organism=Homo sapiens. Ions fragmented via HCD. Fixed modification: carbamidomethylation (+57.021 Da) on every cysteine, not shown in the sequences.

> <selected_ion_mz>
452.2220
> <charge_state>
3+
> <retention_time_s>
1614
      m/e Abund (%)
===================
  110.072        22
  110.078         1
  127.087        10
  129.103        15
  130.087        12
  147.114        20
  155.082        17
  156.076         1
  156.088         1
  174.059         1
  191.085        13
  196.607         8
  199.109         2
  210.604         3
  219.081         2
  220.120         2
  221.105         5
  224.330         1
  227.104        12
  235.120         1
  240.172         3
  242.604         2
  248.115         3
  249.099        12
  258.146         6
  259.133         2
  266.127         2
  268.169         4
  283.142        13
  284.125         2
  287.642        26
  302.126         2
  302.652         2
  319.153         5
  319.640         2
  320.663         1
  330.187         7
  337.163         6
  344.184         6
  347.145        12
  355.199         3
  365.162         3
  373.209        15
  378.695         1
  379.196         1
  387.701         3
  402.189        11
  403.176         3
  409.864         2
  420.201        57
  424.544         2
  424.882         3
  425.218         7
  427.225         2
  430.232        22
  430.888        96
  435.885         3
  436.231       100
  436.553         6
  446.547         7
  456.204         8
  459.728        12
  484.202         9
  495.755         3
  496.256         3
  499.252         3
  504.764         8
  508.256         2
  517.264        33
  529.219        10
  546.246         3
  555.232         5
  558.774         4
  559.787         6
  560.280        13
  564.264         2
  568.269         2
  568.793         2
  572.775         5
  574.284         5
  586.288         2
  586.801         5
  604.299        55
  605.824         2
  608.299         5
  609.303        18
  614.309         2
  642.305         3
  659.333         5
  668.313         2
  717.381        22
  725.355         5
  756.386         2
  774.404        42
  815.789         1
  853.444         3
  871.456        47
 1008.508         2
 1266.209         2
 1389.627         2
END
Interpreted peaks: 110.072: Imm-H | 129.103: y1-H2O | 130.087: y1-NH3 | 147.114: y1 | 155.082: b2-CH4SO | 191.085: a2 | 199.109: int PE-CO | 219.081: b2 | 227.104: int PE | 235.120: int HP | 242.604: b4²⁺ | 258.146: y2-H2O | 259.133: y5²⁺ | 266.127: int QH | 268.169: int PGL | 283.142: b3-CH4SO | 284.125: int GPE | 302.652: y6²⁺ | 319.640: b6²⁺ | 337.163: int AQH | 347.145: b3 | 355.199: y3-H2O | 373.209: y3 | 378.695: y8-H2O²⁺ | 379.196: y8-NH3²⁺ | 387.701: y8²⁺ | 420.201: b4-CH4SO | 427.225: y9-H2O²⁺ | 430.232: y4 | 430.888: parent-CH4SO³⁺ | 436.231: y9²⁺ | 446.547: parent-NH3³⁺ | 456.204: a4 | 484.202: b4 | 495.755: y10-H2O²⁺ | 496.256: y10-NH3²⁺ | 499.252: y5-H2O | 504.764: y10²⁺ | 517.264: y5 | 559.787: y11-H2O²⁺ | 560.280: y11-NH3²⁺ | 568.793: y11²⁺ | 586.288: y6-H2O | 604.299: y6 | 717.381: y7 | 756.386: y8-H2O | 774.404: y8 | 853.444: y9-H2O | 871.456: y9 | 1008.508: y10
Putative peptide: M[Oxidation]AQHPGLSSGPEK [99%]
Modified residues: oxidation on M1 | Precursor error: +7.0 ppm | Matched intensity: 76% | Cleavages seen: 10 of 12 | Protein: rRNA methyltransferase 1, mitochondrial (MRM1, Q6IN84) | Species: Homo sapiens | Precursor neutral mass: 1353.644 Da